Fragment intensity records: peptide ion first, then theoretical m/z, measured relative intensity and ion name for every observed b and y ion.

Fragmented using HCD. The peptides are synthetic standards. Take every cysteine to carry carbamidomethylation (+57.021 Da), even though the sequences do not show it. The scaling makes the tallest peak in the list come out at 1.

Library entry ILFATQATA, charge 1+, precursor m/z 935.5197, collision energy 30
227.175(1.000) b2;
374.244(0.990) b3;
445.281(0.480) b4;
745.424(0.390) b7;
546.329(0.280) b5;
674.387(0.250) b6;
390.198(0.190) y4;
491.246(0.190) y5;
191.103(0.100) y2;
262.140(0.060) y3;
846.472(0.040) b8

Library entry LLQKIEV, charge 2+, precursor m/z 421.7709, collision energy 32
616.366(1.000) y5;
483.329(0.980) b4;
488.308(0.980) y4;
227.175(0.726) b2;
118.086(0.608) y1;
729.451(0.412) y6;
355.234(0.216) b3;
725.456(0.196) b6;
596.413(0.177) b5;
365.229(0.118) y6 2+;
247.129(0.098) y2;
360.213(0.098) y3

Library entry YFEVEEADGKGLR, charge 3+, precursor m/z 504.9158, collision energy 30
601.804(1.000) y11 2+;
537.283(0.840) y10 2+;
974.490(0.620) y9;
675.338(0.600) y12 2+;
487.749(0.570) y9 2+;
716.405(0.560) y7;
845.448(0.500) y8;
530.341(0.450) y5;
311.139(0.420) b2;
645.368(0.390) y6;
345.224(0.300) y3;
423.227(0.220) y8 2+;
265.674(0.170) y5 2+;
358.706(0.140) y7 2+;
440.182(0.140) b3;
1073.559(0.140) y10;
175.119(0.110) y1;
323.188(0.050) y6 2+;
473.319(0.040) y4;
288.203(0.010) y2

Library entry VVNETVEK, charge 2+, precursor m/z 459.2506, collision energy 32
719.357(1.000) y6;
818.425(0.320) y7;
199.144(0.200) b2;
476.271(0.180) y4;
276.155(0.160) y2;
375.224(0.120) y3;
605.314(0.120) y5;
147.113(0.060) y1;
543.277(0.030) b5;
313.187(0.010) b3;
360.182(0.010) y6 2+

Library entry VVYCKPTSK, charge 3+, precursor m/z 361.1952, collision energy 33
432.245(1.000) y4;
720.371(0.390) y6;
560.340(0.340) y5;
234.145(0.260) y2;
147.113(0.210) y1;
442.221(0.170) y7 2+;
335.193(0.160) y3;
360.689(0.120) y6 2+;
883.434(0.110) y7;
199.144(0.080) b2;
491.755(0.020) y8 2+

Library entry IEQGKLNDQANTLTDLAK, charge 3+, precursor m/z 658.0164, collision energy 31
243.134(1.000) b2;
547.309(0.710) y5;
147.113(0.610) y1;
218.150(0.470) y2;
660.393(0.460) y6;
875.483(0.460) y8;
331.234(0.450) y3;
761.440(0.380) y7;
801.428(0.340) y15 2+;
946.520(0.290) y9;
446.261(0.240) y4;
865.458(0.180) y16 2+;
371.193(0.150) b3;
929.979(0.150) y17 2+;
898.463(0.140) b8;
449.735(0.110) b8 2+;
556.309(0.100) b5;
669.393(0.100) b6;
783.436(0.090) b7;
1074.579(0.090) y10;
1189.606(0.080) y11;
1416.733(0.070) y13;
513.764(0.060) b9 2+;
656.828(0.060) b12 2+;
772.918(0.060) y14 2+;
1026.521(0.060) b9;
1097.559(0.060) b10;
1303.649(0.060) y12;
549.283(0.040) b10 2+;
595.307(0.030) y11 2+;
713.370(0.030) b13 2+

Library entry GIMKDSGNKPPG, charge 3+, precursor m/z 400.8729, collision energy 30
270.145(1.000) y3;
515.753(0.380) y10 2+;
450.233(0.340) y9 2+;
173.092(0.320) y2;
771.363(0.290) y8;
171.113(0.160) b2;
656.336(0.160) y7;
398.240(0.100) y4;
569.304(0.050) y6;
899.458(0.050) y9;
512.283(0.030) y5;
514.763(0.020) b10 2+;
545.275(0.020) b5;
689.329(0.020) b7

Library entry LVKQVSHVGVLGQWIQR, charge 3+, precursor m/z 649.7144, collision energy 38
1056.595(1.000) y9;
787.421(0.810) y6;
900.505(0.540) y7;
175.119(0.310) y1;
1155.663(0.310) y10;
602.341(0.270) y4;
416.262(0.160) y3;
213.160(0.140) b2;
303.178(0.140) y2;
999.573(0.140) y8;
730.399(0.110) y5;
1379.754(0.100) y12;
474.785(0.090) b9 2+;
792.473(0.090) b7;
1292.722(0.090) y11;
396.740(0.080) b7 2+;
867.992(0.080) y15 2+;
690.381(0.060) y12 2+;
469.313(0.050) b4;
655.414(0.050) b6;
1478.823(0.040) y13;
446.274(0.020) b8 2+;
646.865(0.020) y11 2+;
739.915(0.020) y13 2+;
948.562(0.020) b9

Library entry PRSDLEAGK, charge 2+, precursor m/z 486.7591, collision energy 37
698.347(1.000) b6;
204.134(0.720) y2;
456.220(0.720) b4;
147.113(0.580) y1;
275.171(0.420) y3;
569.304(0.400) b5;
826.405(0.280) b8;
769.384(0.210) b7;
254.161(0.140) b2;
228.614(0.110) b4 2+;
349.677(0.100) b6 2+;
517.298(0.080) y5;
404.214(0.050) y4;
285.156(0.040) b5 2+;
719.357(0.040) y7;
341.193(0.030) b3;
385.196(0.030) b7 2+;
632.325(0.010) y6

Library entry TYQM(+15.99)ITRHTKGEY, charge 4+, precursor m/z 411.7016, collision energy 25
514.917(1.000) y12 3+;
460.563(0.760) y11 3+;
496.251(0.220) y8 2+;
182.081(0.170) y1;
626.311(0.150) y10 2+;
552.793(0.130) y9 2+;
265.118(0.100) b2;
488.242(0.100) b12 3+;
445.228(0.080) b11 3+;
690.340(0.060) y11 2+;
393.177(0.040) b3;
417.877(0.040) y10 3+;
445.728(0.020) y7 2+;
524.256(0.020) b8 2+;
540.212(0.020) b4;
597.288(0.020) y5;
349.840(0.010) b8 3+

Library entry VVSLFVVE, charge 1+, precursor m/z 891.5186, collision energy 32
546.329(1.000) b5;
199.144(0.520) b2;
286.176(0.430) b3;
399.260(0.350) b4;
645.397(0.190) b6

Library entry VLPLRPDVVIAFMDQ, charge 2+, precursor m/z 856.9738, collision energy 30
262.103(1.000) y2;
1173.735(0.620) b11;
147.076(0.530) y1;
989.614(0.480) b9;
1102.698(0.460) b10;
1320.804(0.370) b12;
393.144(0.360) y3;
890.546(0.310) b8;
551.853(0.230) b10 2+;
1451.844(0.230) b13;
445.777(0.210) b8 2+;
540.212(0.200) y4;
495.311(0.180) b9 2+;
587.371(0.180) b11 2+;
213.160(0.170) b2;
791.477(0.150) b7;
1500.788(0.130) y13;
579.398(0.120) b5;
1566.871(0.120) b14;
611.249(0.100) y5;
724.333(0.040) y6;
310.213(0.020) b3;
1290.651(0.020) y11;
660.906(0.010) b12 2+;
750.898(0.010) y13 2+

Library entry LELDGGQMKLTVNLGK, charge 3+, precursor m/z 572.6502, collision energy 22
737.408(1.000) y14 2+;
243.134(0.310) b2;
680.866(0.210) y13 2+;
801.930(0.170) y15 2+;
623.353(0.090) y12 2+;
356.218(0.030) b3;
471.245(0.010) b4